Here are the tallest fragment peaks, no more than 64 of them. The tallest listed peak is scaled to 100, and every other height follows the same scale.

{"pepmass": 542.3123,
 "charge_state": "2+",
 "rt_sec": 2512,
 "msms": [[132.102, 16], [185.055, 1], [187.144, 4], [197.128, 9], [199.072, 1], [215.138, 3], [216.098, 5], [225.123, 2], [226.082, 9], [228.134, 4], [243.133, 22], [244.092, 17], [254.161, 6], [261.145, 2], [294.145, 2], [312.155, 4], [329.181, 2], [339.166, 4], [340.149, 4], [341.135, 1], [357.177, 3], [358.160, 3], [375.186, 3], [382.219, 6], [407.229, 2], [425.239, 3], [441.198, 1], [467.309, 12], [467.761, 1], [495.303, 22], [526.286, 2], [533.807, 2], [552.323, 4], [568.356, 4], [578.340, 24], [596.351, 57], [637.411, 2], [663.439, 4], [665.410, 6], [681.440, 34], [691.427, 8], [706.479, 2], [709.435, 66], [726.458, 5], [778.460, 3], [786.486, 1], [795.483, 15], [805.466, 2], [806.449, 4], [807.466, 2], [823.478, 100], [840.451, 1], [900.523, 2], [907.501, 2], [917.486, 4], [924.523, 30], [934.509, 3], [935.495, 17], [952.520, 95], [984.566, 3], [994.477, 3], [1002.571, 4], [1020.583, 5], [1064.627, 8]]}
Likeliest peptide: RPQITINEI (very strong, 99%)
Modified residues: none | Chemical formula: C47H82N14O15 | Explained intensity: 87% | Backbone bonds with an ion: 7 of 8 | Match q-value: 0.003 | Protein: Histone acetyltransferase KAT5 (KAT5, Q92993) | Protein positions: 436-444
Fragment annotation:
132.10: y1+
261.15: y2+
375.19: y3+
254.16: b2+
382.22: b3+
495.30: b4+
596.35: b5+
709.44: b6+
823.48: b7+
952.52: b8+
243.13: y2-H2O+
357.18: y3-H2O+
358.16: y3-NH3+
578.34: b5-H2O+
691.43: b6-H2O+
805.47: b7-H2O+
806.45: b7-NH3+
934.51: b8-H2O+
935.50: b8-NH3+
467.76: b8-H2O++
467.31: a4+
568.36: a5+
681.44: a6+
795.48: a7+
924.52: a8+
187.14: internal IT-CO
197.13: internal IT-H2O
215.14: internal IT
216.10: internal NE-CO
226.08: internal NE-H2O
228.13: internal IN
244.09: internal NE
329.18: internal TIN

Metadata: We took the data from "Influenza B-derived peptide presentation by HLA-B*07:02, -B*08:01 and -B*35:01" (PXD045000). Biological source: Homo sapiens. Sample details: strain: C1R.B*07:02; material: B-lymphoblastoid cells; genotype: transfected with HLA-B*07:02; treatment: uninfected; extract: HLA class I peptides immunopurified with W6/32 antibody; fraction: pool 8. No enzymatic digestion preceded the measurement of these peptides. Measurements were performed with Q Exactive as the instrument.